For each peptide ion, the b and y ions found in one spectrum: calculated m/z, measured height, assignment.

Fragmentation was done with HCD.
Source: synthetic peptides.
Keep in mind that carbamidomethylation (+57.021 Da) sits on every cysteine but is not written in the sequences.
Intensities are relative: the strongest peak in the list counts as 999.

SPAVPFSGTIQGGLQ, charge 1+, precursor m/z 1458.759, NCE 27
256.129 → 30 b3
355.198 → 60 b4
374.203 → 20 y4
502.262 → 70 y5
599.319 → 20 b6
615.346 → 40 y6
686.351 → 30 b7
716.394 → 20 y7
743.372 → 20 b8
773.415 → 50 y8
844.420 → 80 b9
860.447 → 80 y9
957.504 → 150 b10
1085.563 → 160 b11
1104.568 → 999 y11
1142.584 → 50 b12
1199.605 → 50 b13
1203.637 → 100 y12
1274.674 → 40 y13
1312.690 → 190 b14
1371.727 → 30 y14

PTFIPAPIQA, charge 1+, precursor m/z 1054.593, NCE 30
199.108 → 50 b2
218.114 → 300 y2
346.176 → 599 b3
428.250 → 999 y4
459.260 → 260 b4
556.313 → 110 b5
596.340 → 959 y6
627.350 → 150 b6
709.424 → 90 y7
724.403 → 50 b7
837.487 → 60 b8

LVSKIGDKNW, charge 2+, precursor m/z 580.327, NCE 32
205.097 → 230 y1
213.160 → 470 b2
300.192 → 70 b3
319.140 → 180 y2
428.287 → 100 b4
430.735 → 80 y7²⁺
447.235 → 160 y3
474.251 → 380 y8²⁺
478.282 → 180 b9²⁺
523.785 → 180 y9²⁺
541.371 → 200 b5
562.262 → 70 y4
619.283 → 410 y5
713.419 → 140 b7
732.367 → 559 y6
841.514 → 170 b8
860.462 → 190 y7
947.495 → 999 y8
955.557 → 80 b9
1046.563 → 90 y9

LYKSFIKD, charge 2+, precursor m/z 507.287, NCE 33
134.045 → 80 y1
262.140 → 490 y2
277.155 → 240 b2
369.213 → 100 y6²⁺
375.224 → 150 y3
450.745 → 120 y7²⁺
522.292 → 100 y4
609.324 → 470 y5
639.350 → 280 b5
737.419 → 999 y6
752.434 → 140 b6
900.483 → 440 y7

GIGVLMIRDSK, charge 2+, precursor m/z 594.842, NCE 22
147.113 → 90 y1
171.113 → 130 b2
228.134 → 160 b3
234.145 → 999 y2
327.203 → 320 b4
431.744 → 90 y7²⁺
440.287 → 100 b5
481.279 → 80 y8²⁺
505.273 → 130 y4
509.789 → 769 y9²⁺
571.327 → 60 b6
618.357 → 190 y5
749.397 → 370 y6
862.482 → 789 y7
955.539 → 949 b9
961.550 → 40 y8
1018.571 → 260 y9
1042.571 → 100 b10

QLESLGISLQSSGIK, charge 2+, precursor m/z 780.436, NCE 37
147.113 → 210 y1
242.150 → 380 b2
260.197 → 70 y2
317.218 → 200 y3
371.193 → 220 b3
404.250 → 320 y4
491.282 → 579 y5
619.341 → 300 y6
732.425 → 240 y7
819.457 → 899 y8
932.541 → 200 y9
989.563 → 999 y10
1102.647 → 190 y11
1189.679 → 230 y12
1318.721 → 190 y13

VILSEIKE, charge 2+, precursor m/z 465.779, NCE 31
148.060 → 40 y1
213.160 → 480 b2
276.155 → 589 y2
326.244 → 40 b3
389.239 → 250 y3
518.282 → 80 y4
605.314 → 440 y5
718.398 → 999 y6
831.482 → 190 y7

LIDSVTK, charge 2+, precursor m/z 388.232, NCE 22
147.113 → 20 y1
227.175 → 150 b2
248.160 → 60 y2
342.202 → 10 b3
347.229 → 10 y3
434.261 → 60 y4
549.288 → 999 y5
662.372 → 310 y6

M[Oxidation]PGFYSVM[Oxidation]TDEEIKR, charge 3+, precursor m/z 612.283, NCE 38
175.119 → 999 y1
245.095 → 230 b2
302.117 → 70 b3
303.214 → 240 y2
395.209 → 60 y6²⁺
416.298 → 360 y3
445.733 → 90 y7²⁺
449.185 → 130 b4
519.250 → 140 y8²⁺
545.341 → 430 y4
674.383 → 789 y5
699.281 → 160 b6
789.410 → 619 y6
798.349 → 100 b7
890.458 → 889 y7
1037.493 → 160 y8
1136.562 → 50 y9
1223.594 → 50 y10

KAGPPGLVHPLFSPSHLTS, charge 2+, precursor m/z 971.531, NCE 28
200.139 → 10 b2
257.161 → 20 b3
354.214 → 20 b4
457.241 → 120 y4
508.288 → 20 b6
534.322 → 20 b11²⁺
544.273 → 20 y5
621.372 → 80 b7
641.325 → 250 y6
651.372 → 60 b13²⁺
720.440 → 220 b8
728.357 → 180 y7
743.414 → 50 b15²⁺
794.928 → 20 y15²⁺
811.944 → 739 b16²⁺
843.454 → 240 y16²⁺
857.499 → 460 b9
868.486 → 999 b17²⁺
871.965 → 350 y17²⁺
875.426 → 80 y8
907.483 → 170 y18²⁺
919.010 → 500 b18²⁺
954.552 → 40 b10
988.510 → 30 y9
1067.636 → 80 b11
1085.563 → 340 y10
1214.704 → 110 b12
1222.621 → 100 y11
1301.736 → 120 b13
1321.690 → 20 y12
1485.821 → 20 b15
1491.795 → 10 y14
1588.848 → 10 y15

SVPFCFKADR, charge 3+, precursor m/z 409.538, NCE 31
175.119 → 430 y1
187.108 → 280 b2
290.146 → 70 y2
318.677 → 40 y5²⁺
361.183 → 390 y3
398.692 → 470 y6²⁺
472.226 → 819 y7²⁺
489.278 → 330 y4
520.753 → 529 y8²⁺
636.346 → 739 y5
796.377 → 999 y6
943.445 → 509 y7